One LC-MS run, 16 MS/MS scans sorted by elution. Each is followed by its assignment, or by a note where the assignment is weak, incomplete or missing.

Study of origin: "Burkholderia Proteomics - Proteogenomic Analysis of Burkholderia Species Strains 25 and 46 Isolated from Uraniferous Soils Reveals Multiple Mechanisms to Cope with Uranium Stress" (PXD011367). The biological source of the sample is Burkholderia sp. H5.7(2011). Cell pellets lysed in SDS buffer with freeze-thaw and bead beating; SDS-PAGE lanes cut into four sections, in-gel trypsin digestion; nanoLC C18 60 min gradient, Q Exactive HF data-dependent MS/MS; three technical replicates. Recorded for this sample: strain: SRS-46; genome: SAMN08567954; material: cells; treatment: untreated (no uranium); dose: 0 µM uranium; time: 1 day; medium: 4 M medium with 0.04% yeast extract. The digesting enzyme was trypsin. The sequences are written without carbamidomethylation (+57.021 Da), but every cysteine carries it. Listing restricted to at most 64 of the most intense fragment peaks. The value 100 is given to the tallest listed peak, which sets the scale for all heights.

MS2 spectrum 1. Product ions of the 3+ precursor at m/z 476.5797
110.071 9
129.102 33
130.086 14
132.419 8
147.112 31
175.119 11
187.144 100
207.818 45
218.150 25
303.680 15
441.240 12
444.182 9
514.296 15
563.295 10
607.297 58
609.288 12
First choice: no peptide assigned

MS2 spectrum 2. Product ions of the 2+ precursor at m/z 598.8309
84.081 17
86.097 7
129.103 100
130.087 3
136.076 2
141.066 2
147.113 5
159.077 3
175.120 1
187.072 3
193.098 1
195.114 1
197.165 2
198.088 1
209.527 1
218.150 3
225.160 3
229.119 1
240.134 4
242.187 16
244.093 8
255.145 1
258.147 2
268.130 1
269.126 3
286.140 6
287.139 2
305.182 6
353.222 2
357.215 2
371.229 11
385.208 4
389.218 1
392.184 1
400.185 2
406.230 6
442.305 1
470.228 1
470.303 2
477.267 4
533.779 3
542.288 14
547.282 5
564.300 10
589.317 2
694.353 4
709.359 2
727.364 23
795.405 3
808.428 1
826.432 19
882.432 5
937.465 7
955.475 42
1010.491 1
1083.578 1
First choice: LKEVYSATSAK
Confidence: probable
Could also be: -
Molecular formula: C53H89N13O18
Backbone bonds with an ion: 10 of 10
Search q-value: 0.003
Interpreted peaks:
84.081 17 Imm-K-NH3
86.097 7 Imm-L/I
129.103 100 y1-H2O
130.087 3 y1-NH3
136.076 2 Imm-Y
141.066 2 internal-SA-H2O
147.113 5 y1
159.077 3 internal-SA
175.120 1 unknown
187.072 3 unknown
193.098 1 unknown
195.114 1 unknown
197.165 2 unknown
198.088 1 unknown
209.527 1 unknown
218.150 3 y2
225.160 3 b2-NH3
229.119 1 internal-EV
240.134 4 internal-KE-H2O
242.187 16 b2
244.093 8 unknown
255.145 1 unknown
258.147 2 internal-KE
268.130 1 unknown
269.126 3 unknown
286.140 6 unknown
287.139 2 unknown
305.182 6 y3
353.222 2 b3-H2O
357.215 2 internal-KEV
371.229 11 b3
385.208 4 unknown
389.218 1 unknown
392.184 1 internal-EVY
400.185 2 unknown
406.230 6 y4
442.305 1 a4
470.228 1 unknown
470.303 2 b4
477.267 4 y5
533.779 3 y10-NH3++
542.288 14 y10++
547.282 5 unknown
564.300 10 y6
589.317 2 unknown
694.353 4 unknown
709.359 2 y7-H2O
727.364 23 y7
795.405 3 unknown
808.428 1 y8-H2O
826.432 19 y8
882.432 5 unknown
937.465 7 y9-H2O
955.475 42 y9
1010.491 1 unknown
1083.578 1 y10
Probable second peptide in the scan: ADGASTFGTNQK, 2+, precursor 598.78. Ions: 187.072 (b2), 244.093 (b3), 389.218 (y3), 547.282 (y5), 694.353 (y6), 795.405 (y7), 882.432 (y8), 1010.491 (y10)

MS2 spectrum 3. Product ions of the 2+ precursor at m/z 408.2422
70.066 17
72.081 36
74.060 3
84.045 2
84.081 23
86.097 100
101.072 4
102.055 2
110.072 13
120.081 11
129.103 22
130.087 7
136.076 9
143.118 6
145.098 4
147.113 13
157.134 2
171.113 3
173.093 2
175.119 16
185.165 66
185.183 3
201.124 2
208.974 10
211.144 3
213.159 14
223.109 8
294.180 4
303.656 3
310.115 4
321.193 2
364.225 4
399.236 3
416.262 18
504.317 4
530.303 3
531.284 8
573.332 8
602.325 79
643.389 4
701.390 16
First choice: LVADQIR via the M+1 peak
Confidence: probable
Could also be: -
Molecular formula: C35H63N11O11
Backbone bonds with an ion: 5 of 6
Interpreted peaks:
70.066 17 unknown
72.081 36 Imm-V
74.060 3 unknown
84.045 2 Imm-Q-NH3
84.081 23 unknown
86.097 100 Imm-L/I
101.072 4 Imm-Q
102.055 2 unknown
110.072 13 unknown
120.081 11 unknown
129.103 22 unknown
130.087 7 unknown
136.076 9 unknown
143.118 6 internal-VA-CO
145.098 4 unknown
147.113 13 unknown
157.134 2 unknown
171.113 3 internal-VA
173.093 2 unknown
175.119 16 y1
185.165 66 a2
185.183 3 unknown
201.124 2 unknown
208.974 10 unknown
211.144 3 unknown
213.159 14 b2
223.109 8 unknown
294.180 4 unknown
303.656 3 unknown
310.115 4 unknown
321.193 2 unknown
364.225 4 unknown
399.236 3 unknown
416.262 18 y3
504.317 4 unknown
530.303 3 unknown
531.284 8 y4
573.332 8 unknown
602.325 79 y5
643.389 4 unknown
701.390 16 y6

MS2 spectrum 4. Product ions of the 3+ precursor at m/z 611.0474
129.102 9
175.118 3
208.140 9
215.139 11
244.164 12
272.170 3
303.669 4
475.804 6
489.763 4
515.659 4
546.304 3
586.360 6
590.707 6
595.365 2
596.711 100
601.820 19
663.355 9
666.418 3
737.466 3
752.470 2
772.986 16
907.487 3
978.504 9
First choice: unknown

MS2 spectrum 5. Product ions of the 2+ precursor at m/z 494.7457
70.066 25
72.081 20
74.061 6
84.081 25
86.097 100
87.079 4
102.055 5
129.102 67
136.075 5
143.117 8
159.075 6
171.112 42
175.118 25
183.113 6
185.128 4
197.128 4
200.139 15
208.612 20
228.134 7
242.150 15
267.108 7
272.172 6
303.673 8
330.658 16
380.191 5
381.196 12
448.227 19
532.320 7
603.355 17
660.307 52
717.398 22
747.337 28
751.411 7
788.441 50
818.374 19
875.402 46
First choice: LGADERDGR
Confidence: unlikely
Could also be: -
Interpreted peaks:
70.066 25 unknown
72.081 20 unknown
74.061 6 unknown
84.081 25 unknown
86.097 100 Imm-L/I
87.079 4 unknown
102.055 5 Imm-E
129.102 67 unknown
136.075 5 unknown
143.117 8 a2
159.075 6 unknown
171.112 42 b2
175.118 25 y1
183.113 6 unknown
185.128 4 unknown
197.128 4 unknown
200.139 15 unknown
208.612 20 unknown
228.134 7 unknown
242.150 15 b3
267.108 7 unknown
272.172 6 unknown
303.673 8 unknown
330.658 16 unknown
380.191 5 unknown
381.196 12 unknown
448.227 19 unknown
532.320 7 unknown
603.355 17 unknown
660.307 52 unknown
717.398 22 unknown
747.337 28 y6
751.411 7 unknown
788.441 50 unknown
818.374 19 y7
875.402 46 y8

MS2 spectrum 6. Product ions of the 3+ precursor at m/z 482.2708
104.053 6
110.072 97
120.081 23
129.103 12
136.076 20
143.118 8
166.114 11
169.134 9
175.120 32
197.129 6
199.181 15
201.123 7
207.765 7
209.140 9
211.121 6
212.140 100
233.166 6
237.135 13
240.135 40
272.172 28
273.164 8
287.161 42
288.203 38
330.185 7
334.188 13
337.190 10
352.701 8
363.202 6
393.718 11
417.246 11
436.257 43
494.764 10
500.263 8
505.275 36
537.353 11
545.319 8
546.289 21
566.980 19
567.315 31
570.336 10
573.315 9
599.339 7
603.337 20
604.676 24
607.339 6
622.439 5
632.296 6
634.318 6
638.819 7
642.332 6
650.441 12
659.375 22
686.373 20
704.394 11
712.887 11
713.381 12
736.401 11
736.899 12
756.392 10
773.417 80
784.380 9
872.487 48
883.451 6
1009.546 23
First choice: unassigned

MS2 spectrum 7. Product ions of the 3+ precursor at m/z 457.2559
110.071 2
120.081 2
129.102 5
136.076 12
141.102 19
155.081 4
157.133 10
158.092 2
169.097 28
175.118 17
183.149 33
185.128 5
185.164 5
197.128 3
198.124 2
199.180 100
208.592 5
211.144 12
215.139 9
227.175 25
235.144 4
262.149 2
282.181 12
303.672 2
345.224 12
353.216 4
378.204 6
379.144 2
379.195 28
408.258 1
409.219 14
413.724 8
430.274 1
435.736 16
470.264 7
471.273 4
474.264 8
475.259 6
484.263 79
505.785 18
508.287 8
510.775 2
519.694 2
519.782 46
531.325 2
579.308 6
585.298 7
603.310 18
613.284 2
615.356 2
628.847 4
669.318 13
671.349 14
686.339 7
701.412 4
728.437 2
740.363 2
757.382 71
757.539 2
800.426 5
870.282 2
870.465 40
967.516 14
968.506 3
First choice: LAPAMDLAALLDR
Confidence: unlikely
Could also be: PLAALM(+15.99)REPQAR via the M+1 peak, unlikely
More than one sequence is compatible with the scan.
Interpreted peaks (first sequence):
110.071 2 unknown
120.081 2 unknown
129.102 5 unknown
136.076 12 unknown
141.102 19 unknown
155.081 4 unknown
157.133 10 a2
158.092 2 y1-NH3
169.097 28 unknown
175.118 17 y1
183.149 33 unknown
185.128 5 b2
185.164 5 unknown
197.128 3 unknown
198.124 2 unknown
199.180 100 unknown
208.592 5 unknown
211.144 12 unknown
215.139 9 unknown
227.175 25 unknown
235.144 4 unknown
262.149 2 unknown
282.181 12 b3
303.672 2 unknown
345.224 12 unknown
353.216 4 b4
378.204 6 unknown
379.144 2 unknown
379.195 28 unknown
408.258 1 unknown
409.219 14 unknown
413.724 8 unknown
430.274 1 unknown
435.736 16 unknown
470.264 7 unknown
471.273 4 unknown
474.264 8 unknown
475.259 6 unknown
484.263 79 b5
505.785 18 unknown
508.287 8 unknown
510.775 2 unknown
519.694 2 unknown
519.782 46 unknown
531.325 2 unknown
579.308 6 unknown
585.298 7 unknown
603.310 18 unknown
613.284 2 unknown
615.356 2 unknown
628.847 4 y12++
669.318 13 unknown
671.349 14 unknown
686.339 7 unknown
701.412 4 unknown
728.437 2 unknown
740.363 2 unknown
757.382 71 unknown
757.539 2 unknown
800.426 5 unknown
870.282 2 unknown
870.465 40 unknown
967.516 14 b10
968.506 3 unknown

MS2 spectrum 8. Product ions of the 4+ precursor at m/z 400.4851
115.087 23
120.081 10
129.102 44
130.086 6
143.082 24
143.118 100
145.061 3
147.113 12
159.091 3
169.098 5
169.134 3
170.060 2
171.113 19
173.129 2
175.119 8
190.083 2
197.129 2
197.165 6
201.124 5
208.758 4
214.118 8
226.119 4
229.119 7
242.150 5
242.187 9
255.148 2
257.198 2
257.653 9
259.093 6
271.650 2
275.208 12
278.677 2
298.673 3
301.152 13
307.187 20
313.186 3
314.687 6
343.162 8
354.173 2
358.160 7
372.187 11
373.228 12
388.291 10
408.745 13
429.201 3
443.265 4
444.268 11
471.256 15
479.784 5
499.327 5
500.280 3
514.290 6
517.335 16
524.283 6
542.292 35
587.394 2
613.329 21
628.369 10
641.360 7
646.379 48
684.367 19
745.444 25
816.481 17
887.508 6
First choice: unassigned

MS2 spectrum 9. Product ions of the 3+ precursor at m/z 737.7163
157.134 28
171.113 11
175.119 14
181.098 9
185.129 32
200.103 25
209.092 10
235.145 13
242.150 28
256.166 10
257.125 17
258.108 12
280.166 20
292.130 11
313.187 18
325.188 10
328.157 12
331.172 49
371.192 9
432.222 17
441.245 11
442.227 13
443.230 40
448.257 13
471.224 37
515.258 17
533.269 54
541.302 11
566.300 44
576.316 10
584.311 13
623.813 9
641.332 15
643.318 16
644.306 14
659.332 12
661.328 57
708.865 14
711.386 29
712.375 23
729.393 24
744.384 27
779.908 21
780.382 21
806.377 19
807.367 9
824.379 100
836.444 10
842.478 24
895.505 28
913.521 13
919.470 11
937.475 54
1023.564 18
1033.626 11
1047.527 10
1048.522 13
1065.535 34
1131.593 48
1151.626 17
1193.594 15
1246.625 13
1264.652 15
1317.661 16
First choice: no confident match

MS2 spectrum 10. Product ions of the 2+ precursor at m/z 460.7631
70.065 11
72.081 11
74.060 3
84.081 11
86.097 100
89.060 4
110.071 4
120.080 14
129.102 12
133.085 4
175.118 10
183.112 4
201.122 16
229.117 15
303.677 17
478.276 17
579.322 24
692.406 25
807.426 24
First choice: IDLTGVFR
Confidence: probable
Could also be: -
Molecular formula: C42H69N11O12
Backbone bonds with an ion: 5 of 7
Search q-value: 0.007
Interpreted peaks:
70.065 11 unknown
72.081 11 Imm-V
74.060 3 Imm-T
84.081 11 unknown
86.097 100 Imm-L/I
89.060 4 unknown
110.071 4 unknown
120.080 14 Imm-F
129.102 12 unknown
133.085 4 unknown
175.118 10 y1
183.112 4 unknown
201.122 16 a2
229.117 15 b2
303.677 17 unknown
478.276 17 y4
579.322 24 y5
692.406 25 y6
807.426 24 y7

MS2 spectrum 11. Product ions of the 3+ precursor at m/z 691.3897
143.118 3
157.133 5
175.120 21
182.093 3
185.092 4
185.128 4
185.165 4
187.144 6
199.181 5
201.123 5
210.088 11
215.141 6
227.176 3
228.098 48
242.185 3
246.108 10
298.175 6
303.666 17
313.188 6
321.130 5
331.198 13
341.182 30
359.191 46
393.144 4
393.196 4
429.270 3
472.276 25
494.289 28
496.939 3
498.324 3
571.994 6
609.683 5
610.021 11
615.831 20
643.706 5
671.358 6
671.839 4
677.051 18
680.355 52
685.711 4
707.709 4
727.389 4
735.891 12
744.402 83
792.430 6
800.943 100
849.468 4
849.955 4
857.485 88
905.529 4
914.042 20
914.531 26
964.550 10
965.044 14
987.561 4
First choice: unassigned

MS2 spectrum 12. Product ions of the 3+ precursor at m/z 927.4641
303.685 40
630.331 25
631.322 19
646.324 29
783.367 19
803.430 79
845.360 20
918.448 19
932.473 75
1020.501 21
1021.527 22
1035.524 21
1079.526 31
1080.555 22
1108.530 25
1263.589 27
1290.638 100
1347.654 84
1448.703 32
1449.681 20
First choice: none found

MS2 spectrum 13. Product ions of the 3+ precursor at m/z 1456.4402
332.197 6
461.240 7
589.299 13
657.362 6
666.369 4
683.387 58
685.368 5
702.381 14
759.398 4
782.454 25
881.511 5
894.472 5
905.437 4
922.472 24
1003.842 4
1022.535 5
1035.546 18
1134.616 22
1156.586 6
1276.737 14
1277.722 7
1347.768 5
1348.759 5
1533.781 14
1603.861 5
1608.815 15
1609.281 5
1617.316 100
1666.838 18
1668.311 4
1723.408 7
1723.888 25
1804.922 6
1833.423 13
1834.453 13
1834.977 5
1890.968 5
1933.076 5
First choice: unassigned

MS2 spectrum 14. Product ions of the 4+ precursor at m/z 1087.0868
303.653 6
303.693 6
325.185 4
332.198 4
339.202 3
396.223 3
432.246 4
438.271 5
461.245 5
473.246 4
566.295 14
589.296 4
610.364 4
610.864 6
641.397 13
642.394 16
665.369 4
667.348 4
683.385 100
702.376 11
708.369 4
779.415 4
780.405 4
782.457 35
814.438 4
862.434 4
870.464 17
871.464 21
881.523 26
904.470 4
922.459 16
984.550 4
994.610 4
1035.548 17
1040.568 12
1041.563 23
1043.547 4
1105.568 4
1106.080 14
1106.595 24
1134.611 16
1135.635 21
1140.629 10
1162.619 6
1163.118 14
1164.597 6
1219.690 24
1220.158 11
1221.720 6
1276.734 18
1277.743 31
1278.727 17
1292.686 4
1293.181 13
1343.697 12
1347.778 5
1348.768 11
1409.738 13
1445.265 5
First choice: no reliable match

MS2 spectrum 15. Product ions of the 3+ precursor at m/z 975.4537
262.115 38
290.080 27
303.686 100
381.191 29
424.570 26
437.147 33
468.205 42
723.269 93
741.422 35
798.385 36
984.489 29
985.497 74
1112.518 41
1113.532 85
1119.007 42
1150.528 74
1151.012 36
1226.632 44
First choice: not identified

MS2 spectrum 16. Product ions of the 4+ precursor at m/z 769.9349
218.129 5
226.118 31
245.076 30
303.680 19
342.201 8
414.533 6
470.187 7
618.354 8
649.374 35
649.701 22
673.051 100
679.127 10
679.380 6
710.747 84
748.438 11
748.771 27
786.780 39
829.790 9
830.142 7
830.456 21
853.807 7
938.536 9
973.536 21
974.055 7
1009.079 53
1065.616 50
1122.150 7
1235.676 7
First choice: unassigned